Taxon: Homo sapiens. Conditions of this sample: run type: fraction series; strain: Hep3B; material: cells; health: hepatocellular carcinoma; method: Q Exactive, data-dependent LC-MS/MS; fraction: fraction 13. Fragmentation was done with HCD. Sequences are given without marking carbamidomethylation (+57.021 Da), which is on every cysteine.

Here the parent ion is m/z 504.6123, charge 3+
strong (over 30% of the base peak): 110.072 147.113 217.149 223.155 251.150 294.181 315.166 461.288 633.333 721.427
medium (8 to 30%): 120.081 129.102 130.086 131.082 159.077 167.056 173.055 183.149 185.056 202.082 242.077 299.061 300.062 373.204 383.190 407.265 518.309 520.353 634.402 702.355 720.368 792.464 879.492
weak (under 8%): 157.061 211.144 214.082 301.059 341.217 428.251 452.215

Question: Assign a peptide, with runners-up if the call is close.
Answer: HLPIGDSASNLLFK
Posterior probability: 99%

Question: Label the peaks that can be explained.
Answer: y1 (147.113) | y2 (294.181) | y3 (407.265) | y4 (520.353) | y6 (721.427) | y7 (792.464) | y8 (879.492) | b2 (251.150) | b4 (461.288) | b5 (518.309) | b6 (633.333) | b7 (720.368) | y1-H2O (129.102) | y1-NH3 (130.086) | b7-H2O (702.355) | a2 (223.155) | internal-SA-CO (131.082) | internal-SA (159.077) | internal-GD (173.055) | internal-LP-CO (183.149) | internal-SN (202.082) | internal-LP (211.144) | internal-SNL (315.166) | internal-NLL (341.217) | internal-PIGD (383.190) | internal-SNLL (428.251) | imm H (110.072) | imm F (120.081)